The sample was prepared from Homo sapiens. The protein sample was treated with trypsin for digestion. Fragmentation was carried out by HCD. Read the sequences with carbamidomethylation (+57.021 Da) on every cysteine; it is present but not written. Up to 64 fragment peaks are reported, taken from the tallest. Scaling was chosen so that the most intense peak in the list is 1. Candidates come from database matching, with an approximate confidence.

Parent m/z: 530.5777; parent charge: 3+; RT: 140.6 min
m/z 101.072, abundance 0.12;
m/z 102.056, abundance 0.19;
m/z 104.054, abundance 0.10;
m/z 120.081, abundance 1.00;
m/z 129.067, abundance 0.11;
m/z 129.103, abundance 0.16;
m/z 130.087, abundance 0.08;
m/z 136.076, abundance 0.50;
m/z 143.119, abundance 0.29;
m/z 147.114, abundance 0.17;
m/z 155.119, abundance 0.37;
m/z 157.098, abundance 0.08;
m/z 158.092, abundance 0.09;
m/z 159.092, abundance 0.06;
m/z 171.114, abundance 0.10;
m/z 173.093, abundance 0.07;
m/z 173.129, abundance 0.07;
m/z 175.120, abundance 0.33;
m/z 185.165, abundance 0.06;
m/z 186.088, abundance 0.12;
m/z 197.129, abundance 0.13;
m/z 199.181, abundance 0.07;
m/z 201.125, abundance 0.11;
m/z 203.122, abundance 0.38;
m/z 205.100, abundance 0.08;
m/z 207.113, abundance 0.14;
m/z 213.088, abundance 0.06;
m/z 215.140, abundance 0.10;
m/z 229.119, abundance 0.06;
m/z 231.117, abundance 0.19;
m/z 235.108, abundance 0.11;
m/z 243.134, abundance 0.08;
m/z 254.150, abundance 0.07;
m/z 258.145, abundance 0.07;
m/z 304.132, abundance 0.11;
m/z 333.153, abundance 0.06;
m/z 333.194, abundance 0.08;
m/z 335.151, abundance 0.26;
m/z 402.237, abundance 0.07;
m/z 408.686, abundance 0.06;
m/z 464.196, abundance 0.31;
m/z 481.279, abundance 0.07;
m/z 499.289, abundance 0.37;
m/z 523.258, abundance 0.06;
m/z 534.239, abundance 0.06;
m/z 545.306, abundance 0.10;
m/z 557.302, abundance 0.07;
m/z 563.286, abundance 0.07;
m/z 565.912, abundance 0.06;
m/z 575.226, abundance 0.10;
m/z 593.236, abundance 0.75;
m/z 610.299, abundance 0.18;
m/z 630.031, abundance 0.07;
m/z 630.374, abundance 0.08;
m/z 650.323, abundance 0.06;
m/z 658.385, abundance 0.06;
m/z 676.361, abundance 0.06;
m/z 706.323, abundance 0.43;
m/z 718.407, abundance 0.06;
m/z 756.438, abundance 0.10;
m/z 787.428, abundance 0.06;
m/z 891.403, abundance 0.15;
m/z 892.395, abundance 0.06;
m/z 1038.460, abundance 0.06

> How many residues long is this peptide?
It contains 13 residues.

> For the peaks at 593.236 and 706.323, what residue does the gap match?
The gap is 113.087, which matches leucine or isoleucine (L/I), residue mass 113.084.

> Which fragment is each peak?
y1 175.120, y2 335.151, y3 464.196, y4 593.236, y5 706.323, y7 891.403, b2 231.117, y1-NH3 158.092, y4-H2O 575.226, y6-H2O²⁺ 408.686, b5-H2O 534.239, a2 203.122, internal GQ 186.088, internal FG 205.100, internal FS-CO 207.113, internal IE-CO 215.140, internal FS 235.108, internal IE 243.134, immonium Q 101.072, immonium E 102.056, immonium M 104.054, immonium F 120.081

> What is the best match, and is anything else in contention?
VMFSSFGQIEECR (0.99)